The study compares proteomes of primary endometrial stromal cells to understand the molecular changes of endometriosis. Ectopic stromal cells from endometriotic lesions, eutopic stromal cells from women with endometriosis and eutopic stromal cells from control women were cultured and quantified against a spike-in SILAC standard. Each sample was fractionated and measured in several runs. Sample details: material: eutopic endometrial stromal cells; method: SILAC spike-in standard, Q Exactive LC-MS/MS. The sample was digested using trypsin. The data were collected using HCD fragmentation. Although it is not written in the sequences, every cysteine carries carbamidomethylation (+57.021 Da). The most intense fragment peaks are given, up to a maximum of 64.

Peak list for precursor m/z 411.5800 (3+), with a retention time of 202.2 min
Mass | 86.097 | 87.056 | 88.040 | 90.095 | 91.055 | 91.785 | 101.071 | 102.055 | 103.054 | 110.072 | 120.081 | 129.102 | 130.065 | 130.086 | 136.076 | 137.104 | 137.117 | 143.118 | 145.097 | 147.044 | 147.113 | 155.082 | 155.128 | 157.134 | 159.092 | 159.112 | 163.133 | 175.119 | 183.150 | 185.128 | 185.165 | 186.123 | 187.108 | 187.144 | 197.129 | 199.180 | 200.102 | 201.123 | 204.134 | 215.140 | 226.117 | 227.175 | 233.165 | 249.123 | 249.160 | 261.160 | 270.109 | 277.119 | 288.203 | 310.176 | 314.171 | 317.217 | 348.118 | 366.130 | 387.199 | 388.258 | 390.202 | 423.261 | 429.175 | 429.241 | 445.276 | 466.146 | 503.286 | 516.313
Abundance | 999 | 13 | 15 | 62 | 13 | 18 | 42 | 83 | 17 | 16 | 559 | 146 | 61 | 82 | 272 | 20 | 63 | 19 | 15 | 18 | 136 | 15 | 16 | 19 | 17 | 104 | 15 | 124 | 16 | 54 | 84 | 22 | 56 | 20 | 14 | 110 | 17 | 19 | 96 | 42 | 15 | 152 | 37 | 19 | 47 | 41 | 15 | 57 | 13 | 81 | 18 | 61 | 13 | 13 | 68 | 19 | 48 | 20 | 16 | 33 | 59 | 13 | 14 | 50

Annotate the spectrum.
* 86.097 = imm L/I
* 102.055 = imm E
* 120.081 = imm F
* 129.102 = y1-H2O+
* 130.086 = y1-NH3+
* 147.113 = y1+
* 157.134 = AL-CO internal
* 159.112 = y3++
* 185.128 = AL internal
* 186.123 = y2-H2O+
* 187.108 = y2-NH3+
* 187.144 = IT-CO internal
* 197.129 = IT-H2O internal
* 199.180 = a2+
* 200.102 = AGA internal
* 204.134 = y2+
* 215.140 = IT internal
* 227.175 = b2+
* 233.165 = LF-CO internal
* 249.123 = FE-CO internal
* 261.160 = LF internal
* 277.119 = FE internal
* 317.217 = y3+
* 388.258 = y4+
* 390.202 = LFE internal
* 445.276 = y5+
* 503.286 = b4+
* 516.313 = y6+

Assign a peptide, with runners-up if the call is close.
ILFEITAGALGK
Probability correct: 0.99

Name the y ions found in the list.
y1, y2, y3, y4, y5 and y6.

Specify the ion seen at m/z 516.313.
m/z 516.313, ion y6+, the last 6 residues (AGALGK), charge 1+.

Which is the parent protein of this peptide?
Charged multivesicular body protein 3 (CHMP3, Q9Y3E7), residues 168 to 179.